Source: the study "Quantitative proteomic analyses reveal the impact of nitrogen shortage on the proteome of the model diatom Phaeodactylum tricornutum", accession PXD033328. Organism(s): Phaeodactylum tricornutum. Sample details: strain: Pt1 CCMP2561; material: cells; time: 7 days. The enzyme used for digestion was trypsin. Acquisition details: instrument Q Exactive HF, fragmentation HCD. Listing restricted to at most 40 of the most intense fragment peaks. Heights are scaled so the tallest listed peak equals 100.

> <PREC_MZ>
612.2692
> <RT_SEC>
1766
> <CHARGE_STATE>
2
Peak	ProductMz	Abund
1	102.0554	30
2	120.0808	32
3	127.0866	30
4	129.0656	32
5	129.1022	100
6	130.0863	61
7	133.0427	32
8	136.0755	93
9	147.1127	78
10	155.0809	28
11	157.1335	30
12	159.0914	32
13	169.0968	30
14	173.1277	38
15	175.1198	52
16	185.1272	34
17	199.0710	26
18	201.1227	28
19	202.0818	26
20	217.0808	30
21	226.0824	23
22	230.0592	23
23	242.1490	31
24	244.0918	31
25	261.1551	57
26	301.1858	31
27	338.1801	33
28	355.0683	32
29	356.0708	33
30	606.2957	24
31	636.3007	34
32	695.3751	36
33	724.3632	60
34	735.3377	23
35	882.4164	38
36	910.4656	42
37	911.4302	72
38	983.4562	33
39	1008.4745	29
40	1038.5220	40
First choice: C[+57.0215]NEAISSWEK - low
Identified fragments: 147.1127 [y1] | 636.3007 [y5] | 129.1022 [y1-H2O] | 130.0863 [y1-NH3] | 133.0427 [a1] | 102.0554 [imm E] | 159.0914 [imm W]